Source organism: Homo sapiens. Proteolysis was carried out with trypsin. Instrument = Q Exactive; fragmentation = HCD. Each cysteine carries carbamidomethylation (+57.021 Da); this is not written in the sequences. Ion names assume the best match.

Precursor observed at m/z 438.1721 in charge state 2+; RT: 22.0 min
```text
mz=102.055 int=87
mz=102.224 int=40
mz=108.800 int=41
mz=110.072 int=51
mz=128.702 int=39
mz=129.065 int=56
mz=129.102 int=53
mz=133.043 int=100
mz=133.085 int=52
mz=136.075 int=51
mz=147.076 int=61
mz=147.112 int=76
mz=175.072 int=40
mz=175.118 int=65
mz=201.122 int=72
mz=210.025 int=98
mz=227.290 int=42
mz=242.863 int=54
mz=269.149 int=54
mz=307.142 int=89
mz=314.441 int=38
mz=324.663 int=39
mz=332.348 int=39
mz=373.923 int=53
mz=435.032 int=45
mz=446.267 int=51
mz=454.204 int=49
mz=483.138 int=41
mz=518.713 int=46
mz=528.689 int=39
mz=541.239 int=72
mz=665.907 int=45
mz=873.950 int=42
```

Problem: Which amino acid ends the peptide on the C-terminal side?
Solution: Lysine [K].

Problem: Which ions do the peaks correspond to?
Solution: 129.102 (y1-H2O), 133.043 (imm. C(cam)), 147.076 (a2), 147.112 (y1), 175.072 (b2), 307.142 (y2), 454.204 (y3), 541.239 (y4)

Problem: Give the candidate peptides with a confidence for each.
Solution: SSCSFCK 99%

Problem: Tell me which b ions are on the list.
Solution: b2.

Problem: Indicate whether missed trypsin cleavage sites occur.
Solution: None.